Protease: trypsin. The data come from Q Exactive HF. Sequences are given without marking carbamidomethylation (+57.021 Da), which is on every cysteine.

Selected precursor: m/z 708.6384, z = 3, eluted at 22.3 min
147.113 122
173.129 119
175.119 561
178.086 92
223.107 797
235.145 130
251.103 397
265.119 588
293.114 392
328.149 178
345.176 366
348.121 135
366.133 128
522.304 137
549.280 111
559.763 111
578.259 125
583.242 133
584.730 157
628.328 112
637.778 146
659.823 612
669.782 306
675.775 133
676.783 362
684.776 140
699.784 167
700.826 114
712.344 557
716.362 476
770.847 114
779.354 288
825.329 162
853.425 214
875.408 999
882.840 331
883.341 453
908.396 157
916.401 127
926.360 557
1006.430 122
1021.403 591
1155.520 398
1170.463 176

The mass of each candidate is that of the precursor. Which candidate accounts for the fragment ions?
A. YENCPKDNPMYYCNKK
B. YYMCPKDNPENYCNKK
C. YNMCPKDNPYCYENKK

Best fit: A
Matched b and y ions: 8 for A, 3 for B and 1 for C.

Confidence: firm, 99%
Annotation: 875.408 is y6 | 1021.403 is b8 | 265.119 is a2 | 712.344 is y5 | 293.114 is b2 | 779.354 is y12^2+ | 916.401 is y14^2+ | 147.113 is y1 | 770.847 is y12-NH3^2+ | 549.280 is y4